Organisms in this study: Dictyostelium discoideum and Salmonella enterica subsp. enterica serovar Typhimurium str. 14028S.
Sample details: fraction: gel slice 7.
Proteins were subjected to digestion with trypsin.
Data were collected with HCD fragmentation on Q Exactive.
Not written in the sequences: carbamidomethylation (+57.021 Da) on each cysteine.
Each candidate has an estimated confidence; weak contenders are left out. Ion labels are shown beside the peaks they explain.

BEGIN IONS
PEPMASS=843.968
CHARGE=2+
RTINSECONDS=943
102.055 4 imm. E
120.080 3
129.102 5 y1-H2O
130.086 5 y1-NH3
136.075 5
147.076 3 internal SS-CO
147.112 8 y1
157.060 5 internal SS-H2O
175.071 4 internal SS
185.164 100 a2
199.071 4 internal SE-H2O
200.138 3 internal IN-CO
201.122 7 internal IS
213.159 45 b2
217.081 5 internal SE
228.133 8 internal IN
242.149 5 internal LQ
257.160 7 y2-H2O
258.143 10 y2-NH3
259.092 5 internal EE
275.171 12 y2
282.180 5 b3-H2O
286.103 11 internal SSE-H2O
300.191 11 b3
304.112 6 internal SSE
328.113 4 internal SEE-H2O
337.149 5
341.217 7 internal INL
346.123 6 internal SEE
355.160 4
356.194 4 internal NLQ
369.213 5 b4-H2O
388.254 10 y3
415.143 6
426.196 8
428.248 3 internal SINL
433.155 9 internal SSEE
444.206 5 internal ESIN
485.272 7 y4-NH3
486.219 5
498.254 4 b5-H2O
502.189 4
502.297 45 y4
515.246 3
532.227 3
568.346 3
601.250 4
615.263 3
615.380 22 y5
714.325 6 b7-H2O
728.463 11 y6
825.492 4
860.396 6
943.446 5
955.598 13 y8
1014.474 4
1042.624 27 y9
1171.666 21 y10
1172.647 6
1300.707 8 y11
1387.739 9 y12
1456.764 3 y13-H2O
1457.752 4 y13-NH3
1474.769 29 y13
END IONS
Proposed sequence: VISSEESINLINLQK (near certain, 99%)
PTMs: none | Molecular formula: C73H127N19O26 | Calculated mass: 1685.9200 Da | Intensity explained: 87% | Cleavages seen: 12 of 14 | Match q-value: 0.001 | Organism: Dictyostelium discoideum | Precursor neutral mass: 1685.921 Da